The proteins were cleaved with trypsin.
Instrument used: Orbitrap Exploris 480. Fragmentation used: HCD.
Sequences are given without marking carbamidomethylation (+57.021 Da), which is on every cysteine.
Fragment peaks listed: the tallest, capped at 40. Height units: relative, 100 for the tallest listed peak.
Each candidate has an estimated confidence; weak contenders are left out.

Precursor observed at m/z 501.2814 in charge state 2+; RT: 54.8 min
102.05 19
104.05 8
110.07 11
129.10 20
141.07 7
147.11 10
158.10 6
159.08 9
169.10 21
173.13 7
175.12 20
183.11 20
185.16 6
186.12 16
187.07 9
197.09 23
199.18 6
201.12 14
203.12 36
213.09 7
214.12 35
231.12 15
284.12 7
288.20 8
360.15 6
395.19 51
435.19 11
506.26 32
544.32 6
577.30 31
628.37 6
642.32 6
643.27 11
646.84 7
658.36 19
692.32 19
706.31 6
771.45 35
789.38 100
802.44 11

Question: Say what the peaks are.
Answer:
mz,ion
203.12,a2
771.45,y6
175.12,y1
658.36,y5
231.12,b2
104.05,imm(M)
288.20,y2
544.32,y4

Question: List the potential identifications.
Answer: MVLNQQIR
ID confidence: 0.99
Probable co-eluting peptide: VNPDAPFDK/2 at m/z 501.75, with y1 147.11, b2 214.12, y4 506.26, y5 577.30, y6 692.32, y7 789.38